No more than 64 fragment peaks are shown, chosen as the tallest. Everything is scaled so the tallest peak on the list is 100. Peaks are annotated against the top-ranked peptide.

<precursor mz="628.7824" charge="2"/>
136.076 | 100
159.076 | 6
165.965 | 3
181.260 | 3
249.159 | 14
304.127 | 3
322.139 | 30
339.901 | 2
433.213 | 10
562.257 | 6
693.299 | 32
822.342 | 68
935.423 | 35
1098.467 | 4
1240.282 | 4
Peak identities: 433.213 y4, 562.257 y5, 693.299 y6, 822.342 y7, 935.423 y8, 159.076 b2, 322.139 b3, 304.127 b3-H2O, 136.076 Y immonium
Shortlist: {"TGYIEMENGSR": 0.99}
Modifications: none; Monoisotopic mass: 1255.5503 Da; Precursor mass error: -0.0 ppm; Backbone bonds with an ion: 6 of 10; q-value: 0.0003; Precursor neutral mass: 1255.550 Da

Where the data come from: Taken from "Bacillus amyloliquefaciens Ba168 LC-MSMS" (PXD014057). Source species: Bacillus amyloliquefaciens. The protease here was trypsin. Spectra were acquired on Q Exactive.